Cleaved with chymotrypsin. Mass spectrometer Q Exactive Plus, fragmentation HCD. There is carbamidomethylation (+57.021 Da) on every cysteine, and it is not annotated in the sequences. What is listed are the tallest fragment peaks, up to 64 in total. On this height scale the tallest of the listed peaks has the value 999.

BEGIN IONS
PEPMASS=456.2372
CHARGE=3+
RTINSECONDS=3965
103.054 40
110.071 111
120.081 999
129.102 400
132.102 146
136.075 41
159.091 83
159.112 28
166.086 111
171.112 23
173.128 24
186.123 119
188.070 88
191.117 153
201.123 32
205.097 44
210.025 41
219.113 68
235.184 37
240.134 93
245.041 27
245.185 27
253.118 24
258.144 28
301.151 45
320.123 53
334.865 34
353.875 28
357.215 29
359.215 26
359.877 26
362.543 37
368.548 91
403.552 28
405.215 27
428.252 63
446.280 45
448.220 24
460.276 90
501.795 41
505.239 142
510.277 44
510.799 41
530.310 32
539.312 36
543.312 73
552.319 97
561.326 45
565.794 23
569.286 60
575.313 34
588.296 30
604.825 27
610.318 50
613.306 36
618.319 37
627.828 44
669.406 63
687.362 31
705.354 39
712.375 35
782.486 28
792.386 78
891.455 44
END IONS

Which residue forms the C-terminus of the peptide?
W, tryptophan.

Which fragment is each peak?
205.097 = y1, 320.123 = y2, 448.220 = y3, 505.239 = y4, 618.319 = y5, 705.354 = y6, 792.386 = y7, 891.455 = y8, 510.277 = y9^2, 610.318 = y11^2, 219.113 = b2, 575.313 = b5, 301.151 = y5-17^2, 565.794 = y10-18^2, 191.117 = a2, 171.112 = LG internal, 173.128 = SL-28 internal, 186.123 = GK internal, 201.123 = SL internal, 240.134 = EK-18 internal, 258.144 = EK internal, 357.215 = EKV internal, 428.252 = AEKV internal, 120.081 = imm(F), 159.091 = imm(W)

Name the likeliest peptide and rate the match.
FAEKVSSLGKDW, almost certain